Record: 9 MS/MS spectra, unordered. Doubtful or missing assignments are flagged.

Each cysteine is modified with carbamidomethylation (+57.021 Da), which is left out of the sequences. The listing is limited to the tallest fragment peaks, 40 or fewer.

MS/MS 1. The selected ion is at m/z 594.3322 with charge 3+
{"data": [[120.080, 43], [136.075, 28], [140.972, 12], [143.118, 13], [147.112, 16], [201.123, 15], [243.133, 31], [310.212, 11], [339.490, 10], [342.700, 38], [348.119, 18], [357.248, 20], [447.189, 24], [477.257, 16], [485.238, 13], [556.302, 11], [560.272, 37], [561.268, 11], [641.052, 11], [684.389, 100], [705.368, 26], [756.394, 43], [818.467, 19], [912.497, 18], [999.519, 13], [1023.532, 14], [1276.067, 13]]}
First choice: AEM[Oxidation]VLPVLEVPTEPIK
Posterior probability: 99%
Formula: C81H137N17O25S; Theoretical neutral mass: 1779.9692 Da; Precursor mass error: +3.1 ppm; Measured neutral mass: 1779.975 Da
Identified fragments: {"147.112": "y1", "243.133": "int. LE", "310.212": "int. VLP", "342.700": "y6++", "348.119": "b3", "357.248": "y3", "447.189": "b4", "560.272": "b5", "684.389": "y6", "756.394": "b7", "912.497": "y8"}

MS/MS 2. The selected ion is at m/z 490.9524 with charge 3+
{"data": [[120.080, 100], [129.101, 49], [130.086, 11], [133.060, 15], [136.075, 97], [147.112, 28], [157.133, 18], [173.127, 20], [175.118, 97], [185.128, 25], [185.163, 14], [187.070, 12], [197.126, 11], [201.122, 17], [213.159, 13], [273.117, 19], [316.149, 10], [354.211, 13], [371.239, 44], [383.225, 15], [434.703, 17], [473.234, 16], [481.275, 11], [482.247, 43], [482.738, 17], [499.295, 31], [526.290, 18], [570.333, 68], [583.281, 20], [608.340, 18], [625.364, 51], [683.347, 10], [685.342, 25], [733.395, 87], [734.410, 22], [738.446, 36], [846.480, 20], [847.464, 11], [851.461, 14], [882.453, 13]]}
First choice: KNPSVVIYAQPVR
Posterior probability: 99%
Formula: C67H111N19O18; Theoretical neutral mass: 1469.8354 Da; Precursor mass error: -0.1 ppm; Measured neutral mass: 1469.835 Da
Identified fragments: {"136.075": "imm Y", "175.118": "y1", "185.163": "int. VI-CO", "197.126": "int. PV", "213.159": "int. VI", "354.211": "y3-NH3", "371.239": "y3", "383.225": "int. PSVV", "499.295": "y4", "570.333": "y5", "608.340": "b6-NH3", "625.364": "b6", "733.395": "y6", "738.446": "b7", "846.480": "y7"}

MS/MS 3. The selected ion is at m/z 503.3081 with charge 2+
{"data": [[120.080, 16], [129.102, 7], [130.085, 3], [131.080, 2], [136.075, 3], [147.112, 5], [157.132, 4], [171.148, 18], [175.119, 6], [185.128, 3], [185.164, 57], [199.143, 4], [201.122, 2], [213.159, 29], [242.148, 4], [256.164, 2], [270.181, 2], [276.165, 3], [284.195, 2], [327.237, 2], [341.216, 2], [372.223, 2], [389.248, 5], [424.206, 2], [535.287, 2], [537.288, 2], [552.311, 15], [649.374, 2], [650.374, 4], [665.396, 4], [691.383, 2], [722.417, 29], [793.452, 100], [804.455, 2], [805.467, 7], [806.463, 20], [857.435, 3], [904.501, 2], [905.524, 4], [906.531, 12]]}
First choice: VLAGLYLTR
Posterior probability: 99%
Formula: C47H80N12O12; Theoretical neutral mass: 1004.6019 Da; Precursor mass error: -0.2 ppm; Measured neutral mass: 1004.602 Da
Identified fragments: {"136.075": "imm Y", "157.132": "int. LA-CO", "175.119": "y1", "185.128": "int. LA", "185.164": "a2", "213.159": "b2", "242.148": "int. LAG", "276.165": "y2", "284.195": "b3", "341.216": "b4", "372.223": "y3-NH3", "389.248": "y3", "535.287": "y4-NH3", "552.311": "y4", "665.396": "y5", "722.417": "y6", "793.452": "y7", "906.531": "y8"}

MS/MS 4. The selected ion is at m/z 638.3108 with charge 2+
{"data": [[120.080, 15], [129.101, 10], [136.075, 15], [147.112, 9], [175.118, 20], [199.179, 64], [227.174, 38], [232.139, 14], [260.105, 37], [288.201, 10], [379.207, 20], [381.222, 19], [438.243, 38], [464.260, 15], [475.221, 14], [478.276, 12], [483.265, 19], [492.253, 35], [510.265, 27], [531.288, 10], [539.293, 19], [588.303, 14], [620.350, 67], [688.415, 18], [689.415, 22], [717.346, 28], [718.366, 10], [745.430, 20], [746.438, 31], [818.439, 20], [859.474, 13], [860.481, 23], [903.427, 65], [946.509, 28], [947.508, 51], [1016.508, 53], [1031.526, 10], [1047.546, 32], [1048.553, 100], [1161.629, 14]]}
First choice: VCLWEIQDGR
Posterior probability: 99%
Formula: C55H86N16O17S; Theoretical neutral mass: 1274.6078 Da; Precursor mass error: -0.6 ppm; Measured neutral mass: 1274.607 Da
Identified fragments: {"175.118": "y1", "232.139": "y2", "260.105": "b2", "475.221": "y4", "588.303": "y5", "717.346": "y6", "903.427": "y7", "1016.508": "y8"}

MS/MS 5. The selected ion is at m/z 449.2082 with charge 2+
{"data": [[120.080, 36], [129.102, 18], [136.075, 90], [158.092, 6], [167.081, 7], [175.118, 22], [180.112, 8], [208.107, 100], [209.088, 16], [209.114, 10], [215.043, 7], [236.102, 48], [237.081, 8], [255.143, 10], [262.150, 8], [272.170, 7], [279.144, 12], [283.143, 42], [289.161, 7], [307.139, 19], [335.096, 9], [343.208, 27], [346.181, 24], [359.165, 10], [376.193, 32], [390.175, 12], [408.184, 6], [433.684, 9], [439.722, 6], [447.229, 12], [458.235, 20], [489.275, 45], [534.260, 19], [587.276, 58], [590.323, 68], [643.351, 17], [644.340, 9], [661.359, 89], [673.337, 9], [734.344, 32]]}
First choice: YFEDAPR
Posterior probability: 99%
Formula: C41H56N10O13; Theoretical neutral mass: 896.4028 Da; Precursor mass error: -1.1 ppm; Measured neutral mass: 896.402 Da
Identified fragments: {"120.080": "imm F", "136.075": "imm Y", "158.092": "y1-NH3", "175.118": "y1", "255.143": "y2-NH3", "272.170": "y2", "283.143": "a2", "343.208": "y3", "359.165": "y6-NH3++", "458.235": "y4", "587.276": "y5", "734.344": "y6"}

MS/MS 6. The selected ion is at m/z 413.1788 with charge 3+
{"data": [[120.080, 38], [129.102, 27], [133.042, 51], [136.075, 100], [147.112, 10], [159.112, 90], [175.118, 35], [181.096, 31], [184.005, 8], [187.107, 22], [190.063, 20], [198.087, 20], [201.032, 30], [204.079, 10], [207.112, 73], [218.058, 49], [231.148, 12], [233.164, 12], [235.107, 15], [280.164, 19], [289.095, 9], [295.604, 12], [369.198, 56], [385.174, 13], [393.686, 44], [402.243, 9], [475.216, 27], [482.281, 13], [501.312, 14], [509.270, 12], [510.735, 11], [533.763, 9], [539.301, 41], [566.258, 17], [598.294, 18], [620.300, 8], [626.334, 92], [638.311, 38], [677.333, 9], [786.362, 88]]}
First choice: GCAYCSGLGHR
Posterior probability: 99%
Formula: C49H76N18O16S2; Theoretical neutral mass: 1236.5128 Da; Precursor mass error: +1.4 ppm; Measured neutral mass: 1236.515 Da
Identified fragments: {"133.042": "imm C(cam)", "136.075": "imm Y", "175.118": "y1", "190.063": "a2", "207.112": "int. AY-CO", "218.058": "b2", "235.107": "int. AY", "289.095": "b3", "369.198": "y3", "385.174": "y7-NH3++", "393.686": "y7++", "475.216": "y8++", "482.281": "y4", "510.735": "y9++", "539.301": "y5", "626.334": "y6", "786.362": "y7"}

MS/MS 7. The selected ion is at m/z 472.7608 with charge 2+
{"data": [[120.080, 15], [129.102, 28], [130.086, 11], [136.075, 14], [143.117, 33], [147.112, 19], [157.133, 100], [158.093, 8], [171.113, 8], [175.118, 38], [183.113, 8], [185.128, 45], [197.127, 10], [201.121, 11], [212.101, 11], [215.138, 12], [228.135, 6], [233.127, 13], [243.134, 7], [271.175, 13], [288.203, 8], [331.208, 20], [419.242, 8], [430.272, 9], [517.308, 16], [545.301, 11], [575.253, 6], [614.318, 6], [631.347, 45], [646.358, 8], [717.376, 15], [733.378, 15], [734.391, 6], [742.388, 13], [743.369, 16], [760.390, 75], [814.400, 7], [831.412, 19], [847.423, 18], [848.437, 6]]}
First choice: ALENSVGVR
Posterior probability: 99%
Formula: C39H69N13O14; Theoretical neutral mass: 943.5087 Da; Precursor mass error: -1.7 ppm; Measured neutral mass: 943.507 Da
Identified fragments: {"157.133": "a2", "158.093": "y1-NH3", "175.118": "y1", "185.128": "b2", "215.138": "int. LE-CO", "243.134": "int. LE", "331.208": "y3", "430.272": "y4", "517.308": "y5", "614.318": "b6", "631.347": "y6", "742.388": "y7-H2O", "743.369": "y7-NH3", "760.390": "y7"}

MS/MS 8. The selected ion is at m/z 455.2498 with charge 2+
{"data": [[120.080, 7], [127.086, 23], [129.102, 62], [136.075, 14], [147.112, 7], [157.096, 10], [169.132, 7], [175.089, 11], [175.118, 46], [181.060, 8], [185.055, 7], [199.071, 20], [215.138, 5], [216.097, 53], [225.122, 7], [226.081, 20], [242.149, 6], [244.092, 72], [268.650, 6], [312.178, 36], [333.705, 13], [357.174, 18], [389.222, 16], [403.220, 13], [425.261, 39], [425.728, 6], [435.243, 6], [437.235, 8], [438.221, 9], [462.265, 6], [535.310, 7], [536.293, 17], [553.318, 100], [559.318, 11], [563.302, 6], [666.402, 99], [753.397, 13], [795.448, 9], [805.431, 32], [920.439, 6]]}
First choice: NEIQIHR
Posterior probability: 99%
Formula: C38H64N14O12; Theoretical neutral mass: 908.4828 Da; Precursor mass error: +2.5 ppm; Measured neutral mass: 908.485 Da
Identified fragments: {"175.118": "y1", "216.097": "a2", "226.081": "b2-H2O", "242.149": "int. IQ", "244.092": "b2", "268.650": "y4-NH3++", "312.178": "y2", "333.705": "y5++", "357.174": "b3", "389.222": "y6-H2O++", "425.261": "y3", "535.310": "y4-H2O", "536.293": "y4-NH3", "553.318": "y4", "666.402": "y5", "795.448": "y6"}

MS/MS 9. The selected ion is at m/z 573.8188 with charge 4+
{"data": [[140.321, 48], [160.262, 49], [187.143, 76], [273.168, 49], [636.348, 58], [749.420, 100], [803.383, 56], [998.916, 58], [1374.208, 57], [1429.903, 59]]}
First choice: VHAQSLLIQSVSLITQPGDASK
Posterior probability: 60%
Measured neutral mass: 2291.246 Da
Identified fragments: {"636.348": "b6", "749.420": "b7", "803.383": "y8"}

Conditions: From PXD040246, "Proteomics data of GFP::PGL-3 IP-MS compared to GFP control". The sample originates from Caenorhabditis elegans. Immunoprecipitation-mass spectrometry was used to identify protein components of PGL granules in heat-stressed Caenorhabditis elegans embryos. GFP::PGL-3 was pulled down with GFP-Trap beads from extracts of embryos grown at 26 °C and compared with a GFP-only control pull-down. The sample: material: embryos; treatment: heat stress (26 °C); extract: GFP-Trap immunoprecipitation. Proteins were subjected to digestion with trypsin. Note that the data were acquired on Orbitrap Exploris 480 with HCD fragmentation.